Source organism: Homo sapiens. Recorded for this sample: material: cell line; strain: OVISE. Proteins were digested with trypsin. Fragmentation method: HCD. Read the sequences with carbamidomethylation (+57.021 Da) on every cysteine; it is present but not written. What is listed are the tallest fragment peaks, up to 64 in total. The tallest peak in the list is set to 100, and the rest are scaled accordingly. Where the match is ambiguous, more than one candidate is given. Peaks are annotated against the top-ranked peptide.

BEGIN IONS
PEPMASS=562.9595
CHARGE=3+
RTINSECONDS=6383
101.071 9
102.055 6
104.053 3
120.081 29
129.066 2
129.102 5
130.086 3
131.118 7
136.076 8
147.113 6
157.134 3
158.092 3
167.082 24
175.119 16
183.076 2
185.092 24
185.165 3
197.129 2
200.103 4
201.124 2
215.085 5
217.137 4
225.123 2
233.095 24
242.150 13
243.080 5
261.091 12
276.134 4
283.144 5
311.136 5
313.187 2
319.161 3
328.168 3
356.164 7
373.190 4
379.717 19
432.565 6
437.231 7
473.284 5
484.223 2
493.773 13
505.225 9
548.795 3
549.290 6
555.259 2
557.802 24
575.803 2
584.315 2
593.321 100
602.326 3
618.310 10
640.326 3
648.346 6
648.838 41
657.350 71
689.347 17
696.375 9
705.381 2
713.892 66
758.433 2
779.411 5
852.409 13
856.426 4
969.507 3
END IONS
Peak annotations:
175.119: y1 +R
473.284: y4 +AQV
602.326: y5 +E
758.433: y6 +R
379.717: y6++
437.231: y7++ +D
493.773: y8++ +L
557.802: y9++ +Q
593.321: y10++ +A
657.350: y11++ +Q
713.892: y12++ +L
779.411: y13++ +M
261.091: b2 +EM
158.092: y1-NH3
584.315: y5-H2O
856.426: y7-NH3
969.507: y8-NH3
548.795: y9-H2O++
549.290: y9-NH3++
648.346: y11-H2O++
648.838: y11-NH3++
705.381: y12-NH3++
243.080: b2-H2O
356.164: b3-H2O
484.223: b4-H2O
555.259: b5-H2O
102.055: a1
233.095: a2
200.103: int. QA
242.150: int. LQ
313.187: int. LQA
373.190: int. MLQ
101.071: imm(Q)
104.053: imm(M)
Hits:
1) EMLQAQLDREAQVR	99%
Mods: none
Formula: C69H119N23O24S
Intensity explained: 69%
Protein's organism: Homo sapiens
Residues whose order the peaks leave open: A11-V13